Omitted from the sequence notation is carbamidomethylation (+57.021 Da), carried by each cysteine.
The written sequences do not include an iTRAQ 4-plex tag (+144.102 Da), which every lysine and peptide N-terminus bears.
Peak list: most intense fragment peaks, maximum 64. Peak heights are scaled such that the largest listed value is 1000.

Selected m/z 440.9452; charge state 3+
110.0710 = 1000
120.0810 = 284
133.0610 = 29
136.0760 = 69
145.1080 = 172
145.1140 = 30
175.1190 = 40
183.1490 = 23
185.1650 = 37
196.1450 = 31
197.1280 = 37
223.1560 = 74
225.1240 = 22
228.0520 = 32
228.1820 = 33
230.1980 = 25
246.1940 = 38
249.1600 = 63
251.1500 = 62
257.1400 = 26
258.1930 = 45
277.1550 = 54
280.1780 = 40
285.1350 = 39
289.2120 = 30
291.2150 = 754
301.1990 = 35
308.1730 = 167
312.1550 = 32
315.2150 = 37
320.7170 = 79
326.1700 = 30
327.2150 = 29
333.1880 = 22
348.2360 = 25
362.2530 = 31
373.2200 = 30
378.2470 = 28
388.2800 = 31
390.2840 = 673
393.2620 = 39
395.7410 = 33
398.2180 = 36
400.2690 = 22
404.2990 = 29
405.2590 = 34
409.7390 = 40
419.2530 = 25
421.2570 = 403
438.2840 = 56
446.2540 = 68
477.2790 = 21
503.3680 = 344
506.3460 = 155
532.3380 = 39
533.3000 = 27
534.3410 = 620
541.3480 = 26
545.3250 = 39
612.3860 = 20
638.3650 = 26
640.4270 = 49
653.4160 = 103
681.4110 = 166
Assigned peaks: 291.2150 [y1 +K], 390.2840 [y2 +V], 503.3680 [y3 +L], 640.4270 [y4 +H], 320.7170 [y4++], 308.1730 [b1 +Y], 421.2570 [b2 +L], 534.3410 [b3 +L], 681.4110 [b4 +F], 409.7390 [b5++ +H], 280.1780 [a1], 393.2620 [a2], 506.3460 [a3], 653.4160 [a4], 223.1560 [internal HL-CO], 251.1500 [internal HL], 257.1400 [internal FH-CO], 285.1350 [internal FH], 398.2180 [internal LFH], 110.0710 [imm(H)], 120.0810 [imm(F)], 136.0760 [imm(Y)], 145.1080 [tag ion]
Sequence: YLLFHLVK (near certain)
Chemical formula: C61[13C]6H105N13[15N]2O12 | Monoisotopic mass: 1319.8209 Da | Bond coverage: 7 of 7 | Protein's organism: Mus musculus | Measured neutral mass: 1319.814 Da

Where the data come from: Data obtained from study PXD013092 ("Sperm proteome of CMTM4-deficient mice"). In terms of species, the sample is from Mus musculus. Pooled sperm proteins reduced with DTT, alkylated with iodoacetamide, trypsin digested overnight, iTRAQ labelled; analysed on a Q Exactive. Experimental condition: material: sperm; itraq mix: Cmtm4 knockout and wild type. Proteolysis: trypsin. The mass spectrometer used for acquisition was Q Exactive.